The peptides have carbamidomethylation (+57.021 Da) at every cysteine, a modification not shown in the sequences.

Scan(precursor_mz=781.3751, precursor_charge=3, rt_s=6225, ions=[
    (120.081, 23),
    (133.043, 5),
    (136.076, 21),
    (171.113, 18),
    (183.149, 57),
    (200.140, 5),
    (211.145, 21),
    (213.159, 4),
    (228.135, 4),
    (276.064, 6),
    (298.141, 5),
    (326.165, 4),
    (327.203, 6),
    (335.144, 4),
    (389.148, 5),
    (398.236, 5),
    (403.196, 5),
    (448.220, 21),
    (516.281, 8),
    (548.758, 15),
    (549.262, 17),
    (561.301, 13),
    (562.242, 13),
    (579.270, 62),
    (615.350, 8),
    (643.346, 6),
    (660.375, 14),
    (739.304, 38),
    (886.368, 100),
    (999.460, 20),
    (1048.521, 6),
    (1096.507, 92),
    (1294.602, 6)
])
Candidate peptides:
1. LGYNLVLCDPTPIFCPFCR, 99%
PTMs: only the fixed ones
Precursor mass error: -1.0 ppm
Explained intensity: 95%
Bonds covered: 11 of 18
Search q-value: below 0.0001
Taxon: Solanum lycopersicum
Residues whose order the peaks leave open: L1-G2, Y3-N4, L7-D9, P10-T11, P16-F17, C18-R19
Peak labels:
* 120.081 = imm(F)
* 133.043 = imm(C(cam))
* 136.076 = imm(Y)
* 171.113 = b2
* 183.149 = int PI-CO
* 200.140 = int NL-CO
* 211.145 = int PI
* 213.159 = int LV
* 228.135 = int NL
* 276.064 = int CD
* 327.203 = int NLV
* 335.144 = y2
* 389.148 = int LCD
* 448.220 = b4
* 548.758 = y8²⁺
* 549.262 = y8²⁺ iso1
* 561.301 = b5
* 562.242 = y4-NH3
* 579.270 = y4
* 643.346 = b6-NH3
* 660.375 = b6
* 739.304 = y5
* 886.368 = y6
* 999.460 = y7
* 1048.521 = b9
* 1096.507 = y8
* 1294.602 = y10

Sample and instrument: The biological material was derived from Solanum lycopersicum. Proteomes of tomato Micro-Tom wild type and gh3 mutant stamens are compared. Stamens from 10 mm buds were sampled under normal conditions and after 5 days of heat stress. The design tests genotype and heat effects. Sample conditions: strain: Micro-Tom; material: stamens from 10 mm floral buds. Cleaved with trypsin. Tandem mass spectra were obtained on Q Exactive.